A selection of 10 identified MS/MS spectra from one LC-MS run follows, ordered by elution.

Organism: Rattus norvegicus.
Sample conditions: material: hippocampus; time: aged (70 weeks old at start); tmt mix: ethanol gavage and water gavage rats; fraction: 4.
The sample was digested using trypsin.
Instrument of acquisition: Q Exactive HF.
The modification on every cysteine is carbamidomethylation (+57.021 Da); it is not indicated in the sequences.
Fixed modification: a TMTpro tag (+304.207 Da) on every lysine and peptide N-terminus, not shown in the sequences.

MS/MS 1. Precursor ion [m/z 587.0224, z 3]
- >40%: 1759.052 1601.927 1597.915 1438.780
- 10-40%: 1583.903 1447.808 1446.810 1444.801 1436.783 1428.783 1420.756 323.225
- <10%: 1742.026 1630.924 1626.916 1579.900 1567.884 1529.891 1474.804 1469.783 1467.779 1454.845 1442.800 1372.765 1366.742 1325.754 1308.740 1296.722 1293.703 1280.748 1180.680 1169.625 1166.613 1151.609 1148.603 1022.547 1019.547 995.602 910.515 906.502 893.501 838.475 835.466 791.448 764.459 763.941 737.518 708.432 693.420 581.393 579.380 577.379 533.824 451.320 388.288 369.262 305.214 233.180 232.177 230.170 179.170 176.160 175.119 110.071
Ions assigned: 451.320: y1 +K | 579.380: y2 +Q | 693.420: y3 +N | 764.459: y4 +A | 893.501: y5 +E | 1022.547: y6 +E | 737.518: b1 +K | 369.262: b1^2 | 995.602: b3 +EE | 533.824: b4^2 +A | 1180.680: b5 +N | 1308.740: b6 +Q | 1280.748: a6 | 1759.052: precursor | 305.214: cleaved tag
Proposed sequence: KEEANQK (confidence 0.90)

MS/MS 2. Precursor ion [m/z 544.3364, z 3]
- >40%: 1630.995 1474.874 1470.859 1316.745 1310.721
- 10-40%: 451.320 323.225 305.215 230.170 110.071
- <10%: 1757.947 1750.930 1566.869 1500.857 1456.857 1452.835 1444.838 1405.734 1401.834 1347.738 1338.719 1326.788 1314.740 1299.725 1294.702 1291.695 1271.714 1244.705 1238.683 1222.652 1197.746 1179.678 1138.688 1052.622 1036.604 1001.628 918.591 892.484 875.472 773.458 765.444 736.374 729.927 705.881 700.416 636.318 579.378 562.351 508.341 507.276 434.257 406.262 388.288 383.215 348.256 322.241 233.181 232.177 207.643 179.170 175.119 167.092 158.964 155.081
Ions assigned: 451.320: y1 +K | 508.341: y2 +G | 579.378: y3 +A | 765.444: y5 +GE | 1197.746: y6 +K | 434.257: b1 +E | 1052.622: b4 +KGE | 562.351: y3-NH3 | 406.262: a1 | 1630.995: precursor | 305.215: cleaved tag
Proposed sequence: EKGEAGK (confidence 0.90)

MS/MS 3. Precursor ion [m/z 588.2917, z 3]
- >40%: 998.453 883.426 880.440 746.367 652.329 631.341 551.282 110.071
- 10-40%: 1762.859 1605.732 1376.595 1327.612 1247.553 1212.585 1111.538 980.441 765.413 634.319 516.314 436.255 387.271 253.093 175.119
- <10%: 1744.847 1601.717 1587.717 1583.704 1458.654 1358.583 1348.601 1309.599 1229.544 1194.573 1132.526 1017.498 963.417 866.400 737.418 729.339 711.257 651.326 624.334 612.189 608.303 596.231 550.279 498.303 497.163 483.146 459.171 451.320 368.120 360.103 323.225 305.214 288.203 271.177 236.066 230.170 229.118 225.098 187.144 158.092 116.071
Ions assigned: 175.119: y1 +R | 288.203: y2 +I | 387.271: y3 +V | 516.314: y4 +E | 631.341: y5 +D | 746.367: y6 +D | 883.426: y7 +H | 998.453: y8 +D | 1111.538: y9 +I | 1212.585: y10 +T | 1327.612: y11 +D | 436.255: b1 +M | 551.282: b2 +D | 652.329: b3 +T | 765.413: b4 +I | 880.440: b5 +D | 1017.498: b6 +H | 1132.526: b7 +D | 1247.553: b8 +D | 1376.595: b9 +E | 158.092: y1-NH3 | 271.177: y2-NH3 | 498.303: y4-H2O | 729.339: y6-NH3 | 866.400: y7-NH3 | 980.441: y8-H2O | 1194.573: y10-H2O | 1309.599: y11-H2O | 634.319: b3-H2O | 1229.544: b8-H2O | 1358.583: b9-H2O | 624.334: a3 | 737.418: a4 | 1348.601: a9 | 1762.859: precursor | 225.098: int DH-CO | 229.118: int ID | 253.093: int DH | 360.103: int DDE | 368.120: int DHD | 459.171: int DDEV | 483.146: int DHDD | 497.163: int HDDE | 110.071: H immonium | 305.214: cleaved tag
Proposed sequence: MDTIDHDDEVIR (confidence 0.99)

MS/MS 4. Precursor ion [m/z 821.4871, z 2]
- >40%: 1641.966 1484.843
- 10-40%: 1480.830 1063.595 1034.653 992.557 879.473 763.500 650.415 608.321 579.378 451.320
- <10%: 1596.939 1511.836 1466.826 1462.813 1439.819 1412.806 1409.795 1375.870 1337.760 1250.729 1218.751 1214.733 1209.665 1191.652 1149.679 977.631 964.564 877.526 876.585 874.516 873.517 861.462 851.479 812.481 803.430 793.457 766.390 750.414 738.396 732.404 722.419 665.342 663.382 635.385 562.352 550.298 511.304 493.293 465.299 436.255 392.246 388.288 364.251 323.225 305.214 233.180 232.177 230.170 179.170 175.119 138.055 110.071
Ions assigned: 451.320: y1 +K | 579.378: y2 +Q | 650.415: y3 +A | 763.500: y4 +L | 876.585: y5 +I | 977.631: y6 +T | 1034.653: y7 +G | 1149.679: y8 +D | 1250.729: y9 +T | 392.246: b1 +S | 493.293: b2 +T | 608.321: b3 +D | 665.342: b4 +G | 766.390: b5 +T | 879.473: b6 +I | 992.557: b7 +L | 1063.595: b8 +A | 1191.652: b9 +Q | 562.352: y2-NH3 | 861.462: b6-H2O | 364.251: a1 | 465.299: a2 | 738.396: a5 | 851.479: a6 | 964.564: a7 | 812.481: precursor-H2O^2 | 1641.966: precursor | 305.214: cleaved tag
Proposed sequence: STDGTILAQK (confidence 0.99)

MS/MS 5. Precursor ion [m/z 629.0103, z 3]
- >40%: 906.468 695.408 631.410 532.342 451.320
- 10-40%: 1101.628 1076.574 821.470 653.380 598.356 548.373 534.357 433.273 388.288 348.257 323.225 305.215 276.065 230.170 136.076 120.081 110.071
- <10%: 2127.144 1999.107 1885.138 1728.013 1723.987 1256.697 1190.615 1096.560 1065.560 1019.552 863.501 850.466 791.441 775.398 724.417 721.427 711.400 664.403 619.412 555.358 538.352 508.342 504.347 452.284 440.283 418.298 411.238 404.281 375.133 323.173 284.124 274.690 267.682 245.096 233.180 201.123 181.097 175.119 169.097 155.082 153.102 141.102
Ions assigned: 451.320: y1 +K | 598.356: y2 +M(+15.99) | 695.408: y3 +P | 433.273: b1 +Q | 532.342: b2 +V | 631.410: b3 +V | 791.441: b4 +C | 906.468: b5 +D | 1019.552: b6 +L | 1076.574: b7 +G | 1190.615: b8 +N | 534.357: y2-CH4SO | 504.347: a2 | 245.096: int PM(+15.99) | 276.065: int CD | 375.133: int VCD | 305.215: cleaved tag
Proposed sequence: QVVCDLGNPM(+15.99)K (confidence 0.99)

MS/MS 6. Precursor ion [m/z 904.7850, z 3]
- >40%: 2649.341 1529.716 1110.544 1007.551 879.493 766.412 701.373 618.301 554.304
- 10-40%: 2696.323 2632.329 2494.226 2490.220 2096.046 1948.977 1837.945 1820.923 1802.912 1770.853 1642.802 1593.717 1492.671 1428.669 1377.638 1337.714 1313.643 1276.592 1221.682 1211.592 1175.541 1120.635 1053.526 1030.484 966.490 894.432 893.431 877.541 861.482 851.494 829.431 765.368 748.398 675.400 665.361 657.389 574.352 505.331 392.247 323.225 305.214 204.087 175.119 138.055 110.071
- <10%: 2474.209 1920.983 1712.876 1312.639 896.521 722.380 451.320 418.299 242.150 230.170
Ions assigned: 175.119: y1 +R | 618.301: y5 | 765.368: y6 +F | 893.431: y7 +Q | 1030.484: y8 +H | 392.247: b1 +S | 505.331: b2 +I | 665.361: b3 +C | 766.412: b4 +T | 879.493: b5 +L | 1007.551: b6 +Q | 1120.635: b7 +I | 1221.682: b8 +T | 554.304: y5-CH4SO | 701.373: y6-CH4SO | 829.431: y7-CH4SO | 966.490: y8-CH4SO | 1053.526: y9-CH4SO | 1110.544: y10-CH4SO | 1211.592: y11-CH4SO | 1312.639: y12-CH4SO | 748.398: b4-H2O | 861.482: b5-H2O | 851.494: a5 | 110.071: H immonium | 305.214: cleaved tag
Proposed sequence: SICTLQITDTTGSHQFPAM(+15.99)QR (confidence 0.99)

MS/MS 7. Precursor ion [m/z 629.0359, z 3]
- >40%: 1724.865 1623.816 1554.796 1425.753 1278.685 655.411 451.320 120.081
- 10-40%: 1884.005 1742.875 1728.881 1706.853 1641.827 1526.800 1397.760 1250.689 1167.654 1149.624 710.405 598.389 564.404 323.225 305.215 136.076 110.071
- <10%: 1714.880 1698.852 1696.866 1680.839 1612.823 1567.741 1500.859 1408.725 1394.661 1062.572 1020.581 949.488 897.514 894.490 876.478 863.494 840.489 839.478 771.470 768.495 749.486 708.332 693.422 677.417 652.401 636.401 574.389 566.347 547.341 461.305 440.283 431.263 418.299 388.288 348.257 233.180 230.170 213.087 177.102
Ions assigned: 451.320: y1 +K | 564.404: y2 +L | 749.486: y4 +GQ | 547.341: b2 +EL | 710.405: b3 +Y | 894.490: b5 +PS | 876.478: b5-H2O | 136.076: Y immonium | 305.215: cleaved tag
Proposed sequence: ELYPSLEGQLK (confidence 0.90)
Apparently also in the isolation window: IRPGEYEQFESTIGFK (4+, m/z 628.10): 598.389: y2 | 655.411: y3 | 768.495: y4 | 1020.581: b6 | 1149.624: b7

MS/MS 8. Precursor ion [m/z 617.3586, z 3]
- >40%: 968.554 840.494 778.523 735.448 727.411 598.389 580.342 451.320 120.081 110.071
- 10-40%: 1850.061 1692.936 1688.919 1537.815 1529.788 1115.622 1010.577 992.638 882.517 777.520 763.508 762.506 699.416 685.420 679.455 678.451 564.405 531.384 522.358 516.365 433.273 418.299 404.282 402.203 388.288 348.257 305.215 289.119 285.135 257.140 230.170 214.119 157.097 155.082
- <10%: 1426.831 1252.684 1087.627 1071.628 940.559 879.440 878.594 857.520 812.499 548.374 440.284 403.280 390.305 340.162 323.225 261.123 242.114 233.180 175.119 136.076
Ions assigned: 451.320: y1 +K | 598.389: y2 +F | 735.448: y3 +H | 882.517: y4 +F | 1010.577: y5 +Q | 433.273: b1 +Q | 580.342: b2 +F | 727.411: b3 +F | 840.494: b4 +L | 968.554: b5 +Q | 1115.622: b6 +F | 1252.684: b7 +H | 699.416: a3 | 812.499: a4 | 940.559: a5 | 1087.627: a6 | 1850.061: precursor | 257.140: int FH-CO | 285.135: int FH | 110.071: H immonium | 120.081: F immonium | 305.215: cleaved tag
Proposed sequence: QFFLQFHFK (confidence 0.99)

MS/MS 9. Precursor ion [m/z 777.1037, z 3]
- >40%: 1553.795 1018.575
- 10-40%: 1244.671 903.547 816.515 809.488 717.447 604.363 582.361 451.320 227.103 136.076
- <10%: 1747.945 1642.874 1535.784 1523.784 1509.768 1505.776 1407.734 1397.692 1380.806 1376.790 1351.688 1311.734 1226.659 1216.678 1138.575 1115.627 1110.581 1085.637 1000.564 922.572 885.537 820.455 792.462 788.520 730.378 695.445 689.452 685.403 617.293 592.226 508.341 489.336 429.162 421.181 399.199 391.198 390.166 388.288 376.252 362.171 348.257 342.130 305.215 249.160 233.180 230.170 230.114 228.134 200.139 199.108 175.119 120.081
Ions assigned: 451.320: y1 +K | 582.361: y2 +M | 695.445: y3 +L | 809.488: y4 +N | 922.572: y5 +I | 1085.637: y6 +Y | 1311.734: y8 +PE | 376.252: b1 +A | 489.336: b2 +L | 604.363: b3 +D | 717.447: b4 +L | 816.515: b5 +V | 903.547: b6 +S | 1018.575: b7 +D | 1115.627: b8 +P | 1244.671: b9 +E | 1407.734: b10 +Y | 1747.945: b13 +INL | 792.462: y4-NH3 | 885.537: b6-H2O | 1000.564: b7-H2O | 1226.659: b9-H2O | 348.257: a1 | 689.452: a4 | 788.520: a5 | 1216.678: a9 | 199.108: int PE-CO | 200.139: int IN-CO | 227.103: int PE | 228.134: int IN | 342.130: int DPE | 390.166: int PEY | 391.198: int YIN | 429.162: int SDPE | 617.293: int PEYIN | 730.378: int PEYINL | 136.076: Y immonium | 305.215: cleaved tag
Proposed sequence: ALDLVSDPEYINLMK (confidence 0.99)

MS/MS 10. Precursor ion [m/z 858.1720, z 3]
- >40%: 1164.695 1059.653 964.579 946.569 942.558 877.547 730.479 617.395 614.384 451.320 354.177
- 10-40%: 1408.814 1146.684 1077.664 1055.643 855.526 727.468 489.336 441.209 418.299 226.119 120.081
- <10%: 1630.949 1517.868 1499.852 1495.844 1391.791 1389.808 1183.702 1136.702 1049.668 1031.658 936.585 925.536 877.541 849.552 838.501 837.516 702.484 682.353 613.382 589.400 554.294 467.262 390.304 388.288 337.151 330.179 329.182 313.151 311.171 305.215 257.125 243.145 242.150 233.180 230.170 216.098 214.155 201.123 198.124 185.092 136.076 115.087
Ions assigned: 451.320: y1 +K | 614.384: y2 +Y | 727.468: y3 +I | 855.526: y4 +Q | 942.558: y5 +S | 1055.643: y6 +I | 1183.702: y7 +Q | 1408.814: y9 +PQ | 1495.844: y10 +S | 418.299: b1 +I | 489.336: b2 +A | 617.395: b3 +Q | 730.479: b4 +L | 877.547: b5 +F | 964.579: b6 +S | 1077.664: b7 +I | 1164.695: b8 +S | 1389.808: b10 +PQ | 1517.868: b11 +Q | 1630.949: b12 +I | 837.516: y4-H2O | 838.501: y4-NH3 | 925.536: y5-NH3 | 1391.791: y9-NH3 | 946.569: b6-H2O | 1059.653: b7-H2O | 1146.684: b8-H2O | 1499.852: b11-H2O | 390.304: a1 | 589.400: a3 | 702.484: a4 | 849.552: a5 | 936.585: a6 | 1049.668: a7 | 1136.702: a8 | 185.092: int SP | 198.124: int PQ-CO | 201.123: int SI | 214.155: int QL-CO | 216.098: int SQ | 226.119: int PQ | 242.150: int QL | 257.125: int QQ | 311.171: int QIS-H2O | 313.151: int SPQ | 329.182: int QIS | 354.177: int PQQ | 441.209: int SPQQ | 467.262: int PQQI | 554.294: int PQQIS | 682.353: int PQQISQ | 120.081: F immonium | 136.076: Y immonium | 305.215: cleaved tag
Proposed sequence: IAQLFSISPQQISQIYK (confidence 0.99)